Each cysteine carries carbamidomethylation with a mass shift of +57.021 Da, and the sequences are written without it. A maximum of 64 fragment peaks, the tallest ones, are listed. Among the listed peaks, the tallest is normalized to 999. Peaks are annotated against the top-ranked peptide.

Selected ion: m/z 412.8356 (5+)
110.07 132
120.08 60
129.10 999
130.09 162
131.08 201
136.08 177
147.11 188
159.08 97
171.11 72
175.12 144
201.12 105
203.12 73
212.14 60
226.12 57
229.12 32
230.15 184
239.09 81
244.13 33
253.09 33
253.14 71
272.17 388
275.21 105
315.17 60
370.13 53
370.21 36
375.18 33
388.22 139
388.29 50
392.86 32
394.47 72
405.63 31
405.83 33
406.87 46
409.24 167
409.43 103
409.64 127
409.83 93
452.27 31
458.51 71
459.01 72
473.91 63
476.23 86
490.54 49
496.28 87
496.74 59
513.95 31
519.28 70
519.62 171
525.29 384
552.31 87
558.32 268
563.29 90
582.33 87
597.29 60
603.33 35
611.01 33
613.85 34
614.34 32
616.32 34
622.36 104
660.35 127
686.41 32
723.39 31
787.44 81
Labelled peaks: y1-H2O = 129.10, y1-NH3 = 130.09, y1 = 147.11, b2-H2O = 212.14, b2 = 230.15, y2 = 275.21, b4-H2O = 370.21, b4 = 388.22, y3 = 388.29, precursor-H2O^5 = 409.24, precursor-NH3^5 = 409.43, precursor-NH3^5 13C = 409.64, precursor-NH3^5 13C2 = 409.83, y12+++ = 496.28, y13+++ = 525.29, y16+++ = 611.01, y10-NH3++ = 613.85, y10++ = 622.36, y11++ = 686.41, y13++ = 787.44
Plausible peptides:
* TKSAVSDKQDRLNQTLKK, 99%
Modifications: none
Formula: C86H154N28O30
Error: +1.5 ppm
Matched intensity: 46%
Bond coverage: 9 of 17
Protein match: Heat shock 70 kDa protein 4L (HSPA4L, O95757)
Position in protein: 557-574

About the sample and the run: Source organism: Homo sapiens. The proteins underwent trypsin digestion. Fragmentation mode: HCD.